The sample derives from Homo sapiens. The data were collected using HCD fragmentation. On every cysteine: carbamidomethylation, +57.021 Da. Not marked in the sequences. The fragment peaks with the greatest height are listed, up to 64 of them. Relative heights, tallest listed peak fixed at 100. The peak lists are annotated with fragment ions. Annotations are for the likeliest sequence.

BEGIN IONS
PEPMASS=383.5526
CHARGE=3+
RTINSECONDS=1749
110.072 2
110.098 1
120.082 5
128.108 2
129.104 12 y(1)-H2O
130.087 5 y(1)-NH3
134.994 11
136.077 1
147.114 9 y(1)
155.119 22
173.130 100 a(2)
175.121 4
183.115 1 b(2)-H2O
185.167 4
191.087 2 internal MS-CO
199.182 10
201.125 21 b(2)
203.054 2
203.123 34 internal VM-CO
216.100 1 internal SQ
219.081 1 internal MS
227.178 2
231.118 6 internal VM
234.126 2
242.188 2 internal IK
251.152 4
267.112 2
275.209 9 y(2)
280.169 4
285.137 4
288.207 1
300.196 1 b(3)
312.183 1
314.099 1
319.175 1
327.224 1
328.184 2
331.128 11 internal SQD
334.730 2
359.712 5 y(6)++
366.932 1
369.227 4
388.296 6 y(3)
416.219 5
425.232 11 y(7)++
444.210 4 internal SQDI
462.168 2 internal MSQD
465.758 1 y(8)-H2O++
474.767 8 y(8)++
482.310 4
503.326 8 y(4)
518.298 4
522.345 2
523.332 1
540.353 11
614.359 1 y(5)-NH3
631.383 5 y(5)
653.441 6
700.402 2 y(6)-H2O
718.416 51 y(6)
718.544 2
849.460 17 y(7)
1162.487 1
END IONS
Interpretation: SLVMSQDIKK 99%
Elemental formula: C49H89N13O16S; Calculated monoisotopic mass: 1147.6271 Da; Mass error: +7.7 ppm; Share of listed intensity explained: 72%; Protein's organism: Homo sapiens; Stretches of unproven order: S1-L2